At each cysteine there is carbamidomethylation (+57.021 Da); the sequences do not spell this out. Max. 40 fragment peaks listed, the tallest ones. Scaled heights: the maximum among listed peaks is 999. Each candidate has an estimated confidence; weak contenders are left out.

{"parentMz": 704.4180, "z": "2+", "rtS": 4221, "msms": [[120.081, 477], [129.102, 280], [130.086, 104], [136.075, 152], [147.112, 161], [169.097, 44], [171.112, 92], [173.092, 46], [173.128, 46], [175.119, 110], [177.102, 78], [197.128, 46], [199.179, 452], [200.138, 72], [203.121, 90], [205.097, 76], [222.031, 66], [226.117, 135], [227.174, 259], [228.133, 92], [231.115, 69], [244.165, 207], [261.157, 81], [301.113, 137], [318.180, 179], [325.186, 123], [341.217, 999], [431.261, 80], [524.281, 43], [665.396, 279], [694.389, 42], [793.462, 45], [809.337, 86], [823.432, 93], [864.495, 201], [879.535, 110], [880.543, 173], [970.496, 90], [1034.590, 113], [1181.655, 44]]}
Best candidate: LLFGIAQPQVPPK (0.99)
Mods: none
Precursor error: -5.1 ppm
Matched intensity: 77%
Backbone bonds with an ion: 9 of 12
Protein match: GPI-anchor transamidase component PIGS (Pigs, Q6PD26)
Location: 395-407
Organism: Mus musculus
Residues the ladder does not order: P8-V10
Assigned peaks: 341.217 y3, 120.081 F immonium, 199.179 a2, 129.102 y1-H2O, 665.396 y6, 227.174 b2, 244.165 y2, 864.495 y8, 318.180 int(LFG), 147.112 y1, 226.117 int(QP), 325.186 int(PQV), 1034.590 y10, 130.086 y1-NH3, 171.112 int(GI), 228.133 int(QV), 261.157 int(LF), 431.261 b4, 177.102 int(FG-CO), 205.097 int(FG), 200.138 int(QV-CO), 197.128 int(VP), 793.462 y7, 1181.655 y11

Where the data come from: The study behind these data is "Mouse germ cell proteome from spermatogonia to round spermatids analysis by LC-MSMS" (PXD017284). Sample from Mus musculus. Experimental condition: material: male germ cells; fraction: fraction 5. Cleaved with trypsin. The spectra come from Q Exactive HF, and fragmentation was by HCD.